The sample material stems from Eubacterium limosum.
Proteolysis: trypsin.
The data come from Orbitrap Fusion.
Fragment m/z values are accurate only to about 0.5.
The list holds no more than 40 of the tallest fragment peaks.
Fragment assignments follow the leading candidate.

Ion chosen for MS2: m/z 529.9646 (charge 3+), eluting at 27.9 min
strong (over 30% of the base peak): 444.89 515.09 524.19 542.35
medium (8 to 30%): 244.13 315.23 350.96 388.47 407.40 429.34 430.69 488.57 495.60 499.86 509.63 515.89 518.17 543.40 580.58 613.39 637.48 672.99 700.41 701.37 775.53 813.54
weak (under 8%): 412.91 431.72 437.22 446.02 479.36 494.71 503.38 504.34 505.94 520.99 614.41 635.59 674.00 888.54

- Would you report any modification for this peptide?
  Yes. Reportable: oxidation on M4.

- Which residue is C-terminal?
  Lysine, i.e. K.

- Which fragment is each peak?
  244.13	y2
315.23	y3
350.96	y7^2
388.47	b7^2
407.40	y8^2
429.34	y4
444.89	b8^2
479.36	b9-18^2
488.57	b9^2
515.09	b10-18^2
542.35	y5
543.40	y5 isotope
580.58	b11^2
613.39	y6
614.41	y6 isotope
637.48	b12^2
672.99	b13^2
700.41	y7
775.53	b7
813.54	y8
888.54	b8

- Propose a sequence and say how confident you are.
  * TKEM(ox)VGILSAINAPK - firm